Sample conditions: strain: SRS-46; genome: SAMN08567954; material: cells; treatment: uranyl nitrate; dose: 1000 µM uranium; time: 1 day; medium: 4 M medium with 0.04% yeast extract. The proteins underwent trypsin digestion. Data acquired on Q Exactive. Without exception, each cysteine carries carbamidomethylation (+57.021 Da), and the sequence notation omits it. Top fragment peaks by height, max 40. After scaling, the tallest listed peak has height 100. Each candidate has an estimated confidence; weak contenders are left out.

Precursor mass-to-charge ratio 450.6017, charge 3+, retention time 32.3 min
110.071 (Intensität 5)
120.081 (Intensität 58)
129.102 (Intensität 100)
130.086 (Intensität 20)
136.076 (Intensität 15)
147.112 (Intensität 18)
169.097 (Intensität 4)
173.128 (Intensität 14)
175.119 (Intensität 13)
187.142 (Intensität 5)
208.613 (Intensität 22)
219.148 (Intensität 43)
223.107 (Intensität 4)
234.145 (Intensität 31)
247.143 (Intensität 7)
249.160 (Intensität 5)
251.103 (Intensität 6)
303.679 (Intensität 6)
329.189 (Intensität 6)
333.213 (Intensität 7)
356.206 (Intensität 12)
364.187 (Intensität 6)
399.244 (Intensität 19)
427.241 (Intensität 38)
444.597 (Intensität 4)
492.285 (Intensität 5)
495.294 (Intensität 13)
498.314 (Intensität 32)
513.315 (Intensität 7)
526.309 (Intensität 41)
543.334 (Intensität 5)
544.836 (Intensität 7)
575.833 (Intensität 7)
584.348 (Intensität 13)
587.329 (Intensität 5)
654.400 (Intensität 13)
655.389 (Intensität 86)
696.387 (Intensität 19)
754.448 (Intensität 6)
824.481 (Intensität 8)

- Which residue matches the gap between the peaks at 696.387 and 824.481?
  A residue mass of 128.095, that of lysine (K), matches the observed gap of 128.094.

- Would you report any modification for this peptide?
  Nope.

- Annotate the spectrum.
  y1-H2O (129.102) | b5 (526.309) | b4 (427.241) | a5 (498.314) | y2 (234.145) | y1-NH3 (130.086) | a4 (399.244) | y6 (696.387) | y1 (147.112) | Imm-Y (136.076) | b6 (654.400) | b3 (356.206) | y7 (824.481) | y3 (333.213) | int SYL (364.187) | p-H2O(3+) (444.597)

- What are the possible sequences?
  RAQAVKSYLVSK (prob. 99%)

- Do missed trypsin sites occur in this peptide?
  Yes, 2: after R1 and K6.

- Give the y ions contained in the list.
  y1, y2, y3, y6 and y7.

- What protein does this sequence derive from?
  Membrane protein (VL15_26790, A0A0J5WMJ2, Burkholderia cepacia), residues 154 to 165; the same sequence is also encoded elsewhere (other genes: 6).

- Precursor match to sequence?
  With a calculated m/z of 450.6015, the error comes to +0.4 ppm.